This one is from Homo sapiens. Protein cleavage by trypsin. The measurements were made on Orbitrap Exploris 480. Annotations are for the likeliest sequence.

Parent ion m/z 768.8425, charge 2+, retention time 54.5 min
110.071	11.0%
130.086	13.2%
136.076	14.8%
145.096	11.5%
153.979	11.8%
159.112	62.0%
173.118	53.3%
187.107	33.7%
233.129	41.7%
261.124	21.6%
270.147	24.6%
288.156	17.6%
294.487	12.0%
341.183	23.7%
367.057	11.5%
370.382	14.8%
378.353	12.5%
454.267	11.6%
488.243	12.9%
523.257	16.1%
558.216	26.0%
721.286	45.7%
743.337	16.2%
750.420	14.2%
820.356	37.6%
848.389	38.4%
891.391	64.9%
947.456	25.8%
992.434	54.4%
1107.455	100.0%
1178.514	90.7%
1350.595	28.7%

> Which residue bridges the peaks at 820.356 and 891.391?
Taking the difference yields 71.035, in agreement with alanine (A), residue mass 71.037.

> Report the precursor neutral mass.
Mass (neutral) 1535.670 Da, computed as (m/z − 1.00728) × 2.

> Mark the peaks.
y4 at 558.22, y5 at 721.29, y6 at 820.36, y7 at 891.39, y8 at 992.43, y9 at 1107.46, y10 at 1178.51, y12 at 1350.60, b2 at 187.11, b3 at 288.16, b3-18 at 270.15, b4-18 at 341.18, a2 at 159.11, immonium Y at 136.08

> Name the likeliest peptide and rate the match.
SVTAADTAVYYC(mmts)AR
ID confidence: almost certain

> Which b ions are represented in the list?
b2 and b3.

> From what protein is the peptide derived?
Immunoglobulin heavy variable 4-4 (IGHV4-4, A0A075B6R2), residues 104 to 117 (shared; other genes: 8).